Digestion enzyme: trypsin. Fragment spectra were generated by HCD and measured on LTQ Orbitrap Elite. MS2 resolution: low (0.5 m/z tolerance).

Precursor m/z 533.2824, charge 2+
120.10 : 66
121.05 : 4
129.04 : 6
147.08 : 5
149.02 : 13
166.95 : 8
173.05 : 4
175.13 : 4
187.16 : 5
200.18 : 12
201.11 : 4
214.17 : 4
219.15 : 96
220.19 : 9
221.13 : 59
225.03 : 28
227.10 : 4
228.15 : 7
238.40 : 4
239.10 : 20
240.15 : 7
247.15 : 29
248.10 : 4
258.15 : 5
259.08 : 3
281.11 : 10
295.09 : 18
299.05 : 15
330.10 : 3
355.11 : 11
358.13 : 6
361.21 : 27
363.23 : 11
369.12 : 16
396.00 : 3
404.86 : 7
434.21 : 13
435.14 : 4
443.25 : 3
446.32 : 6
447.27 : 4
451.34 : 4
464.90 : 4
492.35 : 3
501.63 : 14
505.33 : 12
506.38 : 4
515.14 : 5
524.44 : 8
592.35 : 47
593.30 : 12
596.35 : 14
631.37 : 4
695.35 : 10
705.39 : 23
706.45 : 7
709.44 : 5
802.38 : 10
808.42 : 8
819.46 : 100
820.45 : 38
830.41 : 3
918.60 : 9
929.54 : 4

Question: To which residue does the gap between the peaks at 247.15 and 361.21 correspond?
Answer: A residue mass of 114.04, that of asparagine (N), matches the observed gap of 114.06.

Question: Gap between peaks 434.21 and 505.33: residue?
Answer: The gap is 71.12, which matches alanine (A), residue mass 71.04.

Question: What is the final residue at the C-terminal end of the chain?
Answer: That is lysine (K).

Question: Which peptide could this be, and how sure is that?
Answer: FVNISAASEK - 99%

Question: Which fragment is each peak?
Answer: 129.04 y(1)-H2O, 147.08 y(1), 219.15 a(2), 247.15 b(2), 258.15 y(2)-H2O, 361.21 b(3), 363.23 y(3), 434.21 y(4), 435.14 y(4)+i, 446.32 a(4), 505.33 y(5), 506.38 y(5)+i, 524.44 precursor-H2O²⁺, 592.35 y(6), 593.30 y(6)+i, 705.39 y(7), 706.45 y(7)+i, 802.38 y(8)-NH3, 819.46 y(8), 820.45 y(8)+i, 918.60 y(9)

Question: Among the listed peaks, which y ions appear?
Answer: y1, y3, y4, y5, y6, y7, y8 and y9.

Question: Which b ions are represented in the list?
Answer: b2 and b3.

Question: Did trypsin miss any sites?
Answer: No missed cleavages.